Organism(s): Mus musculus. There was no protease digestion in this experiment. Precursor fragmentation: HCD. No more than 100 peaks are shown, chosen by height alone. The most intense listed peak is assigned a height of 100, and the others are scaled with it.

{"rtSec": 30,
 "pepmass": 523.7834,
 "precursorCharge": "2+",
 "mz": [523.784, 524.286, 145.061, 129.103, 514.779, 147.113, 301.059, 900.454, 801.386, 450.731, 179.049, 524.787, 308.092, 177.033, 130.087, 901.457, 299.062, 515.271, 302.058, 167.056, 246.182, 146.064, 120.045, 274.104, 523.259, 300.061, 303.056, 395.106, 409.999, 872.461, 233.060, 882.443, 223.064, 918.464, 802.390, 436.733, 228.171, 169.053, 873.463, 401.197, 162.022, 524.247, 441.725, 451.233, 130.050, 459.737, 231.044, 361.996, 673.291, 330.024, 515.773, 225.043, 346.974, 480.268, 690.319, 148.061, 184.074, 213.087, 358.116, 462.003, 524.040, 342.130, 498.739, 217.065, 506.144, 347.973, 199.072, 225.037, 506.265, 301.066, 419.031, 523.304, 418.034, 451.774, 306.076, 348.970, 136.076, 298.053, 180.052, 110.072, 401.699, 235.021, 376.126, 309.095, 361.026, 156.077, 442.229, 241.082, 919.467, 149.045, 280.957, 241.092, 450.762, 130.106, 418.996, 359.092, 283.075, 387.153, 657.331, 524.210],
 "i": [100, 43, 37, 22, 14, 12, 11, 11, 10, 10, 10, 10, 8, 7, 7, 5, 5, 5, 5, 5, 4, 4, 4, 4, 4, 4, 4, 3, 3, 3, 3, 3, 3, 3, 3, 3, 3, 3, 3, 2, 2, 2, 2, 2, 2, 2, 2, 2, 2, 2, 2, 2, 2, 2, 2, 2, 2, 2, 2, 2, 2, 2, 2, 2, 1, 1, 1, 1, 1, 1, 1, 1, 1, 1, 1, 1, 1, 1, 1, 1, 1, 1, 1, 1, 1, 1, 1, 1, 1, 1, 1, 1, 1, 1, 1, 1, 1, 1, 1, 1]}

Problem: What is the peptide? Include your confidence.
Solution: SGNEREKVK (confidence 99%)

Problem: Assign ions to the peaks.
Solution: {"147.113": "y1", "246.182": "y2", "480.268": "y8^2+", "145.061": "b2", "673.291": "b6", "801.386": "b7", "401.197": "b7^2+", "900.454": "b8", "450.731": "b8^2+", "129.103": "y1-H2O", "130.087": "y1-NH3", "228.171": "y2-H2O", "241.092": "b3-H2O", "882.443": "b8-H2O", "441.725": "b8-H2O^2+", "872.461": "a8", "514.779": "prec-H2O^2+", "515.271": "prec-NH3^2+", "523.784": "prec^2+", "130.106": "y1-H2O 13C", "146.064": "b2 13C", "401.699": "b7^2+ 13C", "442.229": "b8-H2O^2+ 13C", "451.233": "b8^2+ 13C", "515.773": "prec-NH3^2+ 13C", "802.390": "b7 13C", "873.463": "a8 13C", "901.457": "b8 13C"}

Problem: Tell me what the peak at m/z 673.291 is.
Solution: mz=673.291; ion=b6; description=the first 6 residues (SGNERE), charge 1+

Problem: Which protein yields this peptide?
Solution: Acyl-CoA desaturase 1 (Scd1, P13516), residues 24 to 32.

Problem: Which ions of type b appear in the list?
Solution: b2, b6, b7 and b8.

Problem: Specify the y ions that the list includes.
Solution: y1, y2 and y8.